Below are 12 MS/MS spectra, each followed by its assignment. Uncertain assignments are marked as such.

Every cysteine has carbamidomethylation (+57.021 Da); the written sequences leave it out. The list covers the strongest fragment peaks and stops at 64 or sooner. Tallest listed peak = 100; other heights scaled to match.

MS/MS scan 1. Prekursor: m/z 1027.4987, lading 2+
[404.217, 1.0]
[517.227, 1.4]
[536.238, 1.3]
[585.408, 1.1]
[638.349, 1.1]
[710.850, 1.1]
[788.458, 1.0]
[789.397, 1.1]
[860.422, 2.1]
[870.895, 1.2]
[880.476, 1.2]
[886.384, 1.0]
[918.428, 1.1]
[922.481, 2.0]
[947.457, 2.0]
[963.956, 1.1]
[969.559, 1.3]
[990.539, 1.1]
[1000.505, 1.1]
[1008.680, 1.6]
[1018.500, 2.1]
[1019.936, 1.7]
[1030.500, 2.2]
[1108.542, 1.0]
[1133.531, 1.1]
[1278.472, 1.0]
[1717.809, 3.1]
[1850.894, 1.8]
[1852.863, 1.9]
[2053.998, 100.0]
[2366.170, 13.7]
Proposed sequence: IDRGETHLWSPQVSEDGK (0.60)
Neutral mass: 2052.983 Da
What each peak is:
y5-H2O: 517.227
b12(2+): 710.850
b8: 922.481
p-H2O(2+): 1018.500
b9: 1108.542
b15-H2O: 1717.809
b16: 1850.894
p: 2053.998

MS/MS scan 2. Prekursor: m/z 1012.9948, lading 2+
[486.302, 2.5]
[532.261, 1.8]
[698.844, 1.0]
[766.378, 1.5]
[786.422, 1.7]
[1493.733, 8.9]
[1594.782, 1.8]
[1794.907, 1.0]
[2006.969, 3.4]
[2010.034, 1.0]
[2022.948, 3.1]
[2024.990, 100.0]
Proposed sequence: TESLTPHCALENWPLTR (0.90)
Neutral mass: 2023.975 Da
What each peak is:
y4: 486.302
b5: 532.261
y11(2+): 698.844
b7: 766.378
y6: 786.422
y12: 1493.733
y13: 1594.782
y15: 1794.907
p: 2024.990

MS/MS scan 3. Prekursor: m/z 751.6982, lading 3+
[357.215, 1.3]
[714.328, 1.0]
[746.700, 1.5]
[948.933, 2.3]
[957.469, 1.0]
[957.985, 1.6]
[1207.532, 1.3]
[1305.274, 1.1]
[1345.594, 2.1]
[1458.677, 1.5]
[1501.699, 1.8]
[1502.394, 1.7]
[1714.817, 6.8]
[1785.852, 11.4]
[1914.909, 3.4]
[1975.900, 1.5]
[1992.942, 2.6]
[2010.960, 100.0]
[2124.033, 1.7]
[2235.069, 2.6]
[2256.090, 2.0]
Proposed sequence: ELPQASGLLHHCCFYKHR (0.90)
Neutral mass: 2252.073 Da
What each peak is:
y15(2+): 957.469
y8: 1207.532
y13: 1714.817
y14: 1785.852
y16-H2O: 1992.942
y16: 2010.960
y17: 2124.033

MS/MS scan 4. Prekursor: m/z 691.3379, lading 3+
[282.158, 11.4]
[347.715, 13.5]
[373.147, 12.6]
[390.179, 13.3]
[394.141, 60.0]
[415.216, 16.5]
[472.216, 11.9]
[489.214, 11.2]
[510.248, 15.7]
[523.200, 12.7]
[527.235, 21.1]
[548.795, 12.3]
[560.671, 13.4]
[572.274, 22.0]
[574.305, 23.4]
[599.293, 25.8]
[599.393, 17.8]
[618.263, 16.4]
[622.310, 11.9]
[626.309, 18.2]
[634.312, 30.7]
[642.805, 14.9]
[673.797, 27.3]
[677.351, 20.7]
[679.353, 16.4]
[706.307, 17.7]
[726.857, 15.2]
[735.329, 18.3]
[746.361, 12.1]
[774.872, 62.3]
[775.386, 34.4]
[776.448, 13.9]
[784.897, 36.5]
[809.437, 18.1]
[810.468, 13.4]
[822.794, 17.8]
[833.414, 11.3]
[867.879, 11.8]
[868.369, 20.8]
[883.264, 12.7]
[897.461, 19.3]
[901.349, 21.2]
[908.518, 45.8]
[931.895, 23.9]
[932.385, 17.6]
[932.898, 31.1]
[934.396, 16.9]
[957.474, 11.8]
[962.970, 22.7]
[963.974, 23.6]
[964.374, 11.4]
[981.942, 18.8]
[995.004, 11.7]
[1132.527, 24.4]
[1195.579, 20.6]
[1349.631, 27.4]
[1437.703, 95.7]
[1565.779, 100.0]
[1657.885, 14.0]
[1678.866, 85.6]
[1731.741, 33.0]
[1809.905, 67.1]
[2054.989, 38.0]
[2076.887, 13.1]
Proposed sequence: FDMIQGLAEHNELAVCPK (0.90)
Neutral mass: 2070.992 Da
What each peak is:
b3: 394.141
b4-H2O: 489.214
y5: 574.305
b5-NH3: 618.263
y11(2+): 634.312
y17(2+): 962.970
y14: 1565.779
y15: 1678.866
y16: 1809.905

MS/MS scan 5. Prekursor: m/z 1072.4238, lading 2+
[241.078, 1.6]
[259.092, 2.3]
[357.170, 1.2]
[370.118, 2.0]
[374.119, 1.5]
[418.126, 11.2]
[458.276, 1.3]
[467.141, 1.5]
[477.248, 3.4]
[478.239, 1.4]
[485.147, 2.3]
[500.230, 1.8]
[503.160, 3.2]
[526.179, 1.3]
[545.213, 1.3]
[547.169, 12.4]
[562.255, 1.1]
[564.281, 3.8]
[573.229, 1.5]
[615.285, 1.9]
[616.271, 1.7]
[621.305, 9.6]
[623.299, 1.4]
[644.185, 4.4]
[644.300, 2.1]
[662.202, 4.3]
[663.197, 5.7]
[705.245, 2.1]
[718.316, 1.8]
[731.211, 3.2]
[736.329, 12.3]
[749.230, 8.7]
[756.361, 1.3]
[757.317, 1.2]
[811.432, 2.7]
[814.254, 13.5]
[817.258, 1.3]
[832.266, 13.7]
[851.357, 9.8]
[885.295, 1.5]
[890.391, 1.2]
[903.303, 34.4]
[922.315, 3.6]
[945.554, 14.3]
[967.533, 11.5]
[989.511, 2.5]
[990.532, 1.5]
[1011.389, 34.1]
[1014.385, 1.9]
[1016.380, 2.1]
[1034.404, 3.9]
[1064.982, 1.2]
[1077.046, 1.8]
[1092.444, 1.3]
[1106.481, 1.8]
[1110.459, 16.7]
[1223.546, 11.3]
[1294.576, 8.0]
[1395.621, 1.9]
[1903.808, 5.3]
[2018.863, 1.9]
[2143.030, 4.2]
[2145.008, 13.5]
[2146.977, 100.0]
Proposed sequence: CEEEDSTALVCDNGSGLCK (0.90)
Neutral mass: 2142.833 Da
What each peak is:
y4: 477.248
y5: 564.281
y6: 621.305
b5: 663.197
y7-NH3: 718.316
b8: 922.315
y10-NH3: 1092.444

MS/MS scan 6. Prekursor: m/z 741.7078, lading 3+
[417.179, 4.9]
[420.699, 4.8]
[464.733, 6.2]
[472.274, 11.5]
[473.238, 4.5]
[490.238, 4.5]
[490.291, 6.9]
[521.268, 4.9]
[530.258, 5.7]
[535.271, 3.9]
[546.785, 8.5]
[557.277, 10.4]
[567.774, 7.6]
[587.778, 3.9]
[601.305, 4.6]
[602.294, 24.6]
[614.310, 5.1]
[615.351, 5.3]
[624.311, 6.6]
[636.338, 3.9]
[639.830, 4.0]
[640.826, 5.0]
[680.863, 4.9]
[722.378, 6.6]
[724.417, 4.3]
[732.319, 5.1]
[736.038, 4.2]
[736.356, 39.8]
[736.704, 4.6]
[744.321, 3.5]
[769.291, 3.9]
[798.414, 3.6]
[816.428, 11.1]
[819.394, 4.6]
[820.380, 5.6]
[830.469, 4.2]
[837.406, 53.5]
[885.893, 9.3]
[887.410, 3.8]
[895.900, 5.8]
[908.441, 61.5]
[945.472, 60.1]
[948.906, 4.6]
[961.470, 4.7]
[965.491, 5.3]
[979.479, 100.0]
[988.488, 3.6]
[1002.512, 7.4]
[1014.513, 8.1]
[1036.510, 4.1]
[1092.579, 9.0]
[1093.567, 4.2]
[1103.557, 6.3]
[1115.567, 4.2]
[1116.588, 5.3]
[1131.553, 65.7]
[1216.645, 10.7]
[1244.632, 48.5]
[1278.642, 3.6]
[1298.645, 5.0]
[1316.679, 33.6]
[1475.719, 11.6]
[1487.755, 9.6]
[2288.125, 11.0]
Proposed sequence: KEMNVLTEWLAATDMELTK (0.99)
Neutral mass: 2222.102 Da
What each peak is:
internal TEW: 417.179
b8-NH3(2+): 464.733
y4-H2O: 472.274
b8(2+): 473.238
y9(2+): 490.238
y4: 490.291
internal LTEW: 530.258
y10(2+): 546.785
b9-H2O(2+): 557.277
b5: 602.294
b10-NH3(2+): 614.310
y11(2+): 639.830
p-NH3(3+): 736.038
y6: 736.356
b7-H2O: 798.414
b7: 816.428
y7-H2O: 819.394
y7-NH3: 820.380
y7: 837.406
y8: 908.441
b8: 945.472
y9-H2O: 961.470
y9: 979.479
b17(2+): 988.488
y10: 1092.579
a9: 1103.557
b9: 1131.553
a10: 1216.645
b10: 1244.632
y11: 1278.642
b11-NH3: 1298.645
b13: 1487.755

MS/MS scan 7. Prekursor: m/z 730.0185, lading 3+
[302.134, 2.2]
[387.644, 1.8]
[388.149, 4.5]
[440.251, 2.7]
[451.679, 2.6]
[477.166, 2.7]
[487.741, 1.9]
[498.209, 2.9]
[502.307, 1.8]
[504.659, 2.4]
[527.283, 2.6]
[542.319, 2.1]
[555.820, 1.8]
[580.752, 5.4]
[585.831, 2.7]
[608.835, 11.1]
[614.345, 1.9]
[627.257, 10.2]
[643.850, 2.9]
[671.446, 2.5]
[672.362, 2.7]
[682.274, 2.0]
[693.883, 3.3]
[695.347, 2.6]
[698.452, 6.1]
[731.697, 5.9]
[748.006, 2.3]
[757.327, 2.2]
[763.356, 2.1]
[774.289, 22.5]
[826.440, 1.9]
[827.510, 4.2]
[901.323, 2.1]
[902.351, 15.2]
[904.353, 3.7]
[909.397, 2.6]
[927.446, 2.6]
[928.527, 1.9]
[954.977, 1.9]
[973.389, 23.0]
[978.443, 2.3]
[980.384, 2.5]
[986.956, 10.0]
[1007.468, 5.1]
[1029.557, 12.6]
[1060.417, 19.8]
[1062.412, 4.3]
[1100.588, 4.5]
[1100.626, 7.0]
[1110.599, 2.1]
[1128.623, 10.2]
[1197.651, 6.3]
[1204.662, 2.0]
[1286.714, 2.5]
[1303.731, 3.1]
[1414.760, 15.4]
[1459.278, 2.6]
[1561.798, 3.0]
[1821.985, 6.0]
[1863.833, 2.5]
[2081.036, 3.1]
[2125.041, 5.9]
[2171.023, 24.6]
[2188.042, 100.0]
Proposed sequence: SKIQKLESDVSAQM(+15.99)EYCR (0.99)
Neutral mass: 2187.034 Da
What each peak is:
internal SDV: 302.134
y5(2+): 387.644
b4-NH3: 440.251
y6(2+): 451.679
y3: 498.209
b10-H2O(2+): 555.820
y4: 627.257
b12(2+): 643.850
b6: 698.452
y5: 774.289
b7: 827.510
y6: 902.351
b16(2+): 927.446
y7: 973.389
y16-NH3(2+): 978.443
y16(2+): 986.956
b17(2+): 1007.468
b9: 1029.557
y8: 1060.417
a10: 1100.626
b10-H2O: 1110.599
b10: 1128.623
b11-H2O: 1197.651
b12: 1286.714
b13: 1414.760
b14: 1561.798
p: 2188.042

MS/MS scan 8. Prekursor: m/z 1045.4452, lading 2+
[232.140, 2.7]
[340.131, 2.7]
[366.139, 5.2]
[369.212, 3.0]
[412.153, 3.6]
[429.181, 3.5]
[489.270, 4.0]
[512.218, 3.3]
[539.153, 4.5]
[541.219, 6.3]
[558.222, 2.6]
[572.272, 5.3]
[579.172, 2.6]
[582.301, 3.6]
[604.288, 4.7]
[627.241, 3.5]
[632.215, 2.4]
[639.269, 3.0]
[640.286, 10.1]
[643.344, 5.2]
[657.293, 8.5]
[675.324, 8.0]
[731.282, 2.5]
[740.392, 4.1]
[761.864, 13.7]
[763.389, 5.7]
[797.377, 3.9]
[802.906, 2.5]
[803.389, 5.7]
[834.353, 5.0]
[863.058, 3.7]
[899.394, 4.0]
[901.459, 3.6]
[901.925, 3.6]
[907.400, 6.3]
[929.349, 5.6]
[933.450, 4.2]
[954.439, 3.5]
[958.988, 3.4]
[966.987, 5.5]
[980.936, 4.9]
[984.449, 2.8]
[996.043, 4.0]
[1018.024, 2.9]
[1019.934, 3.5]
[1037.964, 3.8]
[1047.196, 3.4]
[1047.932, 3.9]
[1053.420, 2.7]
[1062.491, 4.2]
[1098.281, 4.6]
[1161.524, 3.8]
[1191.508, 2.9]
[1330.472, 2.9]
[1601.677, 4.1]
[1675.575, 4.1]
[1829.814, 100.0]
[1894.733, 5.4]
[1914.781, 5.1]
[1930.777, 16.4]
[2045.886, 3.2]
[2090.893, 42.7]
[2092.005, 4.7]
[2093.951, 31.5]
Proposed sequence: EMPAEVNEEEEQADVNEK (0.99)
Neutral mass: 2088.876 Da
What each peak is:
b3-H2O: 340.131
b4: 429.181
y4: 489.270
b5: 558.222
y5: 604.288
b6-H2O: 639.269
b6: 657.293
y6: 675.324
y7: 803.389
y17(2+): 980.936
y16: 1829.814

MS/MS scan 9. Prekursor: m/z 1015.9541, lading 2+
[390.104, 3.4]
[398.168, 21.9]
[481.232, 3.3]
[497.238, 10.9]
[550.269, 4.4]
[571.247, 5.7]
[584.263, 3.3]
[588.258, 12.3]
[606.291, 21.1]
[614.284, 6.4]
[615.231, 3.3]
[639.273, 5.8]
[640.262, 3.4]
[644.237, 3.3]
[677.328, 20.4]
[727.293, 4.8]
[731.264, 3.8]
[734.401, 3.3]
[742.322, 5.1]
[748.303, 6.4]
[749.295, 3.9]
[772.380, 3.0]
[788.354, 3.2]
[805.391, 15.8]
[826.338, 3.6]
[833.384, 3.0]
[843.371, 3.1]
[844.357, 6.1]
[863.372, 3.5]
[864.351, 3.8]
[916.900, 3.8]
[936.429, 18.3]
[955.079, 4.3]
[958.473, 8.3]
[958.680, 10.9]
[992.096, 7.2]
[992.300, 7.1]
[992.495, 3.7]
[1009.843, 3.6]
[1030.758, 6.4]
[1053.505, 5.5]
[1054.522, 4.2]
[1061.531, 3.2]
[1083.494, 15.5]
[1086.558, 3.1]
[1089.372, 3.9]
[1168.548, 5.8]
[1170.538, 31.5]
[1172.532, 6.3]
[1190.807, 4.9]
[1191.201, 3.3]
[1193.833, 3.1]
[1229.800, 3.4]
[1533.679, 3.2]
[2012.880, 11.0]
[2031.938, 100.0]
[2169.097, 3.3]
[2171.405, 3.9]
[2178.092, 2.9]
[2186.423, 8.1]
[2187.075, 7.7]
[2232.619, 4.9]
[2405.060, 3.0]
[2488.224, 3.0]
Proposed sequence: ISSANDCISFMQAGCELK (0.90)
Neutral mass: 2029.894 Da
What each peak is:
b6-NH3: 571.247
b6: 588.258
y5: 606.291
y6: 677.328
b7-NH3: 731.264
b7: 748.303
y7-NH3: 788.354
y7: 805.391
b8-H2O: 843.371
b8-NH3: 844.357
y15-H2O(2+): 863.372
y8: 936.429
y9: 1083.494
y10: 1170.538

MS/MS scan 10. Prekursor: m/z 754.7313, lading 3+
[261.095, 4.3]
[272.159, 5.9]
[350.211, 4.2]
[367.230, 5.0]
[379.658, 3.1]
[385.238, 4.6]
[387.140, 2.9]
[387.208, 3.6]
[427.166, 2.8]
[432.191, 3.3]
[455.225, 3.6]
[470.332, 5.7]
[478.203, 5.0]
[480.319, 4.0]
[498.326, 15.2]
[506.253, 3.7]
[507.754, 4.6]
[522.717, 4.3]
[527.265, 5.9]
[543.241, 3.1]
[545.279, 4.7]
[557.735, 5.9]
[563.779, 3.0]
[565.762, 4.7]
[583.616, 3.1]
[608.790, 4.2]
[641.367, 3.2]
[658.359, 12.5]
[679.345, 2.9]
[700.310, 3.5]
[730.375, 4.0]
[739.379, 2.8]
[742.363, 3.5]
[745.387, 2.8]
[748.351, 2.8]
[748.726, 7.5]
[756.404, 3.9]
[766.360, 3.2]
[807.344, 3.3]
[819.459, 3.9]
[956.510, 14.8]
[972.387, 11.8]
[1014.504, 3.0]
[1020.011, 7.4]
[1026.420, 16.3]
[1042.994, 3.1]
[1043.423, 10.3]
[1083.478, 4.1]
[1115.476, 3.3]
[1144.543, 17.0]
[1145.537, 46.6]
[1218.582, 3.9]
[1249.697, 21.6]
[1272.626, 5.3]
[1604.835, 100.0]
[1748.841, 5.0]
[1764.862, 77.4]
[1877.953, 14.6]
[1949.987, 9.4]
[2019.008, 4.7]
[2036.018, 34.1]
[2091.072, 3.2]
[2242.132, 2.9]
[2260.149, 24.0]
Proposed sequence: LLSALCPEEPPVHSSAQIVSK (0.90)
Neutral mass: 2261.172 Da
What each peak is:
internal LSA: 272.159
b4-H2O: 367.230
internal SALC: 432.191
a5: 470.332
b5-H2O: 480.319
b5: 498.326
b6: 658.359
y19(3+): 679.345
y14-H2O(2+): 745.387
p-H2O(3+): 748.726
y8: 819.459
y9: 956.510
y12: 1249.697
y15: 1604.835
y16: 1764.862
y17: 1877.953
y19-NH3: 2019.008
y19: 2036.018

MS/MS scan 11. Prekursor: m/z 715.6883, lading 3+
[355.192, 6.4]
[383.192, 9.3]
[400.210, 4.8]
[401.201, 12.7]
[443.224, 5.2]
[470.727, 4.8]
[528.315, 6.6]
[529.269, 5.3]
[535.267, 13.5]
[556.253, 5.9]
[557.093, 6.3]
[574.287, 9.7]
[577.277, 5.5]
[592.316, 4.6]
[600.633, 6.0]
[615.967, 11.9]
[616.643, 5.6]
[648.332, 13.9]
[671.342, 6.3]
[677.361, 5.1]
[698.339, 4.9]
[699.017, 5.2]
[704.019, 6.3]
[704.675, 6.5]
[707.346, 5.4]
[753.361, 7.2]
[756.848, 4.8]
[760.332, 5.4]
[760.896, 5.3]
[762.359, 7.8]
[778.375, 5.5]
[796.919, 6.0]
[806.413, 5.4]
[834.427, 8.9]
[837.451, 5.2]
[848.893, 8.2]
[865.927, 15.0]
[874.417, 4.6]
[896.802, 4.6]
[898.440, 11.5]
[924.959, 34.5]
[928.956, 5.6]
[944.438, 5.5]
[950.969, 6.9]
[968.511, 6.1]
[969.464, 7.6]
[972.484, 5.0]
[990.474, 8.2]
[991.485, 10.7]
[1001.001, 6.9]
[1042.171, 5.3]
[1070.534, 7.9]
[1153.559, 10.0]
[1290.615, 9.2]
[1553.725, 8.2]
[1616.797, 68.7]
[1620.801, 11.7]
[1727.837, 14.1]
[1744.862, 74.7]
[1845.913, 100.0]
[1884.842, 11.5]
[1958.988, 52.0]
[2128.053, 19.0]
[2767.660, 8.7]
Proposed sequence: DALTQINVHYGGVQNLCSR (0.90)
Neutral mass: 2144.043 Da
What each peak is:
b4-H2O: 383.192
b4: 401.201
b5: 529.269
y4: 535.267
y10(2+): 577.277
y6-NH3: 760.332
b8-H2O: 837.451
y9-H2O: 972.484
y9: 990.474
y10: 1153.559
y11: 1290.615
y14: 1616.797
y15-NH3: 1727.837
y15: 1744.862
y16: 1845.913
y17: 1958.988

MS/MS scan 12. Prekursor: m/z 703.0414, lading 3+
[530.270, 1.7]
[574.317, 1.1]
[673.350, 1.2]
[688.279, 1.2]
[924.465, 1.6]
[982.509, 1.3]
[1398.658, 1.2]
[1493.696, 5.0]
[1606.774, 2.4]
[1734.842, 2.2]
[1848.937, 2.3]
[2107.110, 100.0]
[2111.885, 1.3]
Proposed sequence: RPPGRPGGGGEMENTLQLIK (0.60)
Neutral mass: 2106.102 Da
What each peak is:
b18(2+): 924.465
b15: 1493.696
b16: 1606.774
b17: 1734.842
p: 2107.110

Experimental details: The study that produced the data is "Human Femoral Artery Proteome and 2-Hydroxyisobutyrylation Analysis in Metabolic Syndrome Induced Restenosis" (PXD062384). The sample is from Homo sapiens. Protease used: trypsin. The measurements were made on timsTOF Pro. Note that fragments of known charge are reported as if singly charged.